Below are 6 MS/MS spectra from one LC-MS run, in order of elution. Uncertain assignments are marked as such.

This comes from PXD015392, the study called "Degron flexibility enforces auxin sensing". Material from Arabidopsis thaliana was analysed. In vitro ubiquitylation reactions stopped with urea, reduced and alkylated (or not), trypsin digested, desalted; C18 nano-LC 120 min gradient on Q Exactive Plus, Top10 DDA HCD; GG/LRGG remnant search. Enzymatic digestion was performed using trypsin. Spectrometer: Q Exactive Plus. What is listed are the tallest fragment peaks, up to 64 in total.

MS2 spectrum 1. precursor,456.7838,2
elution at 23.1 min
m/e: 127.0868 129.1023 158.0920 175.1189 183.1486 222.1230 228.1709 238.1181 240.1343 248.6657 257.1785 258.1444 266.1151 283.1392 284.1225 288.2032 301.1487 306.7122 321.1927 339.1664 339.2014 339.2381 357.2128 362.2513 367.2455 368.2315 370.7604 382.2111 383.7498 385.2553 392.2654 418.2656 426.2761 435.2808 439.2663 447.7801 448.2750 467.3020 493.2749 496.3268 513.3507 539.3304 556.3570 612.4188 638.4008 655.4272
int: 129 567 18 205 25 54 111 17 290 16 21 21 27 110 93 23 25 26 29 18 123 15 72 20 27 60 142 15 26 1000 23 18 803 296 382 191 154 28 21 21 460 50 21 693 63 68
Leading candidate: (+43.01)-EKVKPLR [0.60] or EK(+43.01)VKPLR [0.30]
Labelled peaks under the best match:
mz,ion
158.0920,y1-NH3
175.1189,y1
228.1709,int KV
248.6657,y4-NH3^2
257.1785,y4^2
283.1392,b2-H2O
284.1225,b2-NH3
288.2032,y2
301.1487,b2
306.7122,y5^2
339.2381,int KPL
362.2513,y6-NH3^2
367.2455,y3-H2O
368.2315,y3-NH3
370.7604,y6^2
382.2111,b3-H2O
385.2553,y3
447.7801,p-H2O^2
448.2750,p-NH3^2
496.3268,y4-NH3
513.3507,y4
612.4188,y5

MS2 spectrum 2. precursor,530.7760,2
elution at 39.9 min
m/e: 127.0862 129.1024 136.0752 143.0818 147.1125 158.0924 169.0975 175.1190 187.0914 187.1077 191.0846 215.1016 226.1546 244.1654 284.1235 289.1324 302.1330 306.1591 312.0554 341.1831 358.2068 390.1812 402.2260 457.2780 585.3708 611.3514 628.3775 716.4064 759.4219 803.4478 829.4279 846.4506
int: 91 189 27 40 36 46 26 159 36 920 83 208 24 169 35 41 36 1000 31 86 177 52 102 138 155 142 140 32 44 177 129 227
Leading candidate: DVSMK(+43.01)VNPK [0.90]
Labelled peaks:
mz,ion
129.1024,y1-H2O
147.1125,y1
187.1077,a2
215.1016,b2
226.1546,y2-H2O
244.1654,y2
284.1235,b3-H2O
302.1330,b3
341.1831,y3-NH3
358.2068,y3
390.1812,int SMK(+43.01)
457.2780,y4
611.3514,y5-NH3
628.3775,y5
759.4219,y6
829.4279,y7-NH3
846.4506,y7

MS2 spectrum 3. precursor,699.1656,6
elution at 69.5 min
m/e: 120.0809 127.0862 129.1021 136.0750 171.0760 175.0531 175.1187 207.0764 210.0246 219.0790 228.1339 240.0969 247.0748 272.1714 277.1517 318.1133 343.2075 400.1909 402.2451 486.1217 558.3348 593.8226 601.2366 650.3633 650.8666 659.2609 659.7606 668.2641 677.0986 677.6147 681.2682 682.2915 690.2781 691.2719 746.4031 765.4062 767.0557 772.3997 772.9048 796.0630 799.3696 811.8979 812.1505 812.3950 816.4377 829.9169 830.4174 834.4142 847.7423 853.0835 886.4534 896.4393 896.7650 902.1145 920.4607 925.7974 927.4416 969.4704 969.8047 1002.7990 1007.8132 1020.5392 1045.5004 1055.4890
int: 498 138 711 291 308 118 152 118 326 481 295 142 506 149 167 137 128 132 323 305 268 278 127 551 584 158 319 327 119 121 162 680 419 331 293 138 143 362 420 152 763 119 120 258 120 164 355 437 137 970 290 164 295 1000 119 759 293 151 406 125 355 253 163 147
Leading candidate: GFHGDSVVQQIDMAFGNSN(+0.98)RQEIDEDLHSRQLAVYGR [0.35] or GFHGDSVVQQIDMAFGN(+0.98)SNRQEIDEDLHSRQLAVYGR [0.35] or GFHGDSVVQQIDMAFGNSNRQ(+0.98)EIDEDLHSRQLAVYGR [0.10] or GFHGDSVVQQIDMAFGNSNRQEIDEDLHSRQLAVYGR with an M+1 precursor [0.05]
Labelled peaks under the best match:
mz,ion
120.0809,immonium F
136.0750,immonium Y
175.1187,y1
318.1133,int DMA
400.1909,b8^2
593.8226,y10^2
601.2366,b6
650.3633,y11^2
650.8666,y11^2 iso1
682.2915,b7-H2O
772.3997,y13^2
772.9048,y13^2 iso1
799.3696,b8
829.9169,y14^2
834.4142,y21^3
886.4534,y15^2
927.4416,b9
969.8047,y25^3
1055.4890,b10

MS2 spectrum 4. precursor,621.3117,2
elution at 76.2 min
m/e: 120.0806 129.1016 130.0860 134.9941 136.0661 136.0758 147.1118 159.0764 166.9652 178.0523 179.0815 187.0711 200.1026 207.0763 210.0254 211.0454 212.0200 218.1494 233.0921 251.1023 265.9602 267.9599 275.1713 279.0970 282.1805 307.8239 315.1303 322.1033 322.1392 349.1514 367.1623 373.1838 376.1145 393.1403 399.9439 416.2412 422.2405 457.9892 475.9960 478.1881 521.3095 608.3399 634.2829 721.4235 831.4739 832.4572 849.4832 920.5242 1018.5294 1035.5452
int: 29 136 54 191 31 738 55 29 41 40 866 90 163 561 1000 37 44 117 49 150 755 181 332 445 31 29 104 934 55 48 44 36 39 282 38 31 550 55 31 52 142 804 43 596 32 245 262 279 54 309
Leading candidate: (+43.01)-YDAQISVFGAK [0.85] or other [0.15]
Labelled peaks:
mz,ion
120.0806,immonium F
129.1016,y1-H2O
130.0860,y1-NH3
136.0758,immonium Y
147.1118,y1
159.0764,int DA-CO
179.0815,a1
187.0711,int DA
200.1026,int AQ
207.0763,b1
218.1494,y2
275.1713,y3
315.1303,int DAQ
322.1033,b2
393.1403,b3
416.2412,y8-H2O^2
422.2405,y4
521.3095,y5
608.3399,y6
634.2829,b5
721.4235,y7
831.4739,y8-H2O
832.4572,y8-NH3
849.4832,y8
920.5242,y9
1018.5294,y10-NH3
1035.5452,y10

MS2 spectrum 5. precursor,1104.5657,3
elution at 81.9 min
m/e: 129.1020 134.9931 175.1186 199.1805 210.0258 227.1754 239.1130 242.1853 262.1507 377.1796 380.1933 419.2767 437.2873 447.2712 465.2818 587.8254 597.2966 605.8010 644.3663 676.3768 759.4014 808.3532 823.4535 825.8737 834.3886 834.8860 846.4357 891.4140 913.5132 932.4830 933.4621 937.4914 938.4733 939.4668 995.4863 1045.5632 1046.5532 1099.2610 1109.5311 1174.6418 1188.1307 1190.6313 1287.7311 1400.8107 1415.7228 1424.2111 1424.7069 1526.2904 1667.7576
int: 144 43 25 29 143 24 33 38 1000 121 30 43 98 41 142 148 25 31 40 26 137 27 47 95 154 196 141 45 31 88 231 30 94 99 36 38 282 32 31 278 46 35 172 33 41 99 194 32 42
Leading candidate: IITHPNFN(+0.98)GNTLDNDIMLIKLSSPATLN(+0.98)SR [0.98]
Labelled peaks:
mz,ion
175.1186,y1
199.1805,a2
227.1754,b2
239.1130,int TH
242.1853,int IK
262.1507,y2
377.1796,y3
437.2873,a4
447.2712,b4-H2O
465.2818,b4
587.8254,y11^2
605.8010,b11^2
644.3663,y12^2
676.3768,b6
759.4014,y7
823.4535,b7
825.8737,b15-NH3^2
834.3886,b15^2
834.8860,b15^2 iso1
846.4357,y8
933.4621,y9
938.4733,b8
995.4863,b9
1046.5532,y10
1109.5311,b10
1174.6418,y11
1287.7311,y12
1400.8107,y13
1424.2111,y26^2
1424.7069,y26^2 iso1
1667.7576,b15

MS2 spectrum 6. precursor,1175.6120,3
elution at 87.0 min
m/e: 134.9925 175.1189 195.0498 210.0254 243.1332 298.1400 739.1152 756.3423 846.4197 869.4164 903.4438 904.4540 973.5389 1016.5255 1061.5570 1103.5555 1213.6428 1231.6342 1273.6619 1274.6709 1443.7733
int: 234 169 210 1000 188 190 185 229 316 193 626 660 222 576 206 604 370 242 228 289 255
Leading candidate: GVSELEVGKSNLPAESELELGLGLSLGGGAWK(+43.01)ER [0.40] or other [0.60]
Labelled peaks:
mz,ion
175.1189,y1
243.1332,int EL
298.1400,int PAE
846.4197,y7
903.4438,y8
904.4540,y8 iso1
1016.5255,y9
1103.5555,y10
1213.6428,b12
1273.6619,y12
1274.6709,y12 iso1
1443.7733,y14